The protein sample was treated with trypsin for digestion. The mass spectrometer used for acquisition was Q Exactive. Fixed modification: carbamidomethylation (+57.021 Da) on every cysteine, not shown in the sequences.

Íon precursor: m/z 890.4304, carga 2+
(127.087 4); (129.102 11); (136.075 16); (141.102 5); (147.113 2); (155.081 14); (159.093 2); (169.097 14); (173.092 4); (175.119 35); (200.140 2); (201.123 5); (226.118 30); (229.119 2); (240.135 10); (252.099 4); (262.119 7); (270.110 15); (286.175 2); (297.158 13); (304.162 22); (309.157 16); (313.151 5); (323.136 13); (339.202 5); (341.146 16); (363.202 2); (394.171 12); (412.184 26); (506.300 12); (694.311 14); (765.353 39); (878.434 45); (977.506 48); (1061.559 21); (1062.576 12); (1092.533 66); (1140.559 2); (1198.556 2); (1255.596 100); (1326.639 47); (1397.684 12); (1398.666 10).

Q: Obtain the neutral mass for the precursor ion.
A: In daltons, 1778.846, from (m/z − 1.00728) × 2.

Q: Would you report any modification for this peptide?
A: Nope.

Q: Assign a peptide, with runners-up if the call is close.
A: IDGPAAYDVLANFEER
Match confidence: very strong, 99%

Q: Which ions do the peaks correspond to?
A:
m/z 175.119: y1
m/z 304.162: y2
m/z 694.311: y5
m/z 765.353: y6
m/z 878.434: y7
m/z 977.506: y8
m/z 1092.533: y9
m/z 1255.596: y10
m/z 1326.639: y11
m/z 229.119: b2
m/z 201.123: a2
m/z 127.087: GP-CO internal
m/z 141.102: PA-CO internal
m/z 155.081: GP internal
m/z 169.097: PA internal
m/z 226.118: GPA internal
m/z 240.135: PAA internal
m/z 262.119: NF internal
m/z 270.110: DGP internal
m/z 297.158: GPAA internal
m/z 341.146: DGPA internal
m/z 136.075: imm(Y)

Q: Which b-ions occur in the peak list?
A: b2.

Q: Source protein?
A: Phospholipase D gamma 1 (PLDGAMMA1, Q9T053), residues 443 to 458; the same sequence is also encoded elsewhere (other genes: 13).

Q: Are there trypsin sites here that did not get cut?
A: Zero.